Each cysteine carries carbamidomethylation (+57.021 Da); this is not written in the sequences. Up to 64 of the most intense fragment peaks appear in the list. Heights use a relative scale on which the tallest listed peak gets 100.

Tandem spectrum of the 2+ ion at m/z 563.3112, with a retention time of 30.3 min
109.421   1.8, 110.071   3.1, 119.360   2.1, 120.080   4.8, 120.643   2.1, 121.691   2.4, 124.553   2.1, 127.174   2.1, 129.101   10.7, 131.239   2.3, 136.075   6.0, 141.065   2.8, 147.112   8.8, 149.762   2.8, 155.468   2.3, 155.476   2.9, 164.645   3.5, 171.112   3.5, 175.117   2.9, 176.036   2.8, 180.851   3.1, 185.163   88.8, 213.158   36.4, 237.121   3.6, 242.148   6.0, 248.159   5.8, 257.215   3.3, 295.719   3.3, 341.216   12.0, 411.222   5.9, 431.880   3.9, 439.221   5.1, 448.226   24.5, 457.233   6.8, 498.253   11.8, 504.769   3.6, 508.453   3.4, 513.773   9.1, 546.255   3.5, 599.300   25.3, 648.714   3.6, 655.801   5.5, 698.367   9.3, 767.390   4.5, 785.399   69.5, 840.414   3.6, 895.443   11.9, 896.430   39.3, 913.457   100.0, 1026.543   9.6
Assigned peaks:
| m/z | ion |
|---|---|
| 129.10 | y1-H2O+ |
| 136.08 | Y immonium |
| 147.11 | y1+ |
| 185.16 | a2+ |
| 213.16 | b2+ |
| 242.15 | int(IQ) |
| 248.16 | y2+ |
| 341.22 | b3+ |
| 411.22 | y3+ |
| 448.23 | y8-H2O++ |
| 457.23 | y8++ |
| 498.25 | y4+ |
| 504.77 | y9-H2O++ |
| 513.77 | y9++ |
| 599.30 | y5+ |
| 698.37 | y6+ |
| 767.39 | y7-H2O+ |
| 785.40 | y7+ |
| 895.44 | y8-H2O+ |
| 896.43 | y8-NH3+ |
| 913.46 | y8+ |
| 1026.54 | y9+ |
Leading candidate: VIQSVTSYTK, firm
Modified residues: none; Precursor mass error: +0.1 ppm; Share of listed intensity explained: 85%; Bonds covered: 9 of 9; Taxon: Homo sapiens; Precursor neutral mass: 1124.608 Da; Order not fixed by the main ion series: none

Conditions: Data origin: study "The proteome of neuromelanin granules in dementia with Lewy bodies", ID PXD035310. Species of origin: Homo sapiens. The digestion used trypsin. Measured on Orbitrap Fusion Lumos (HCD).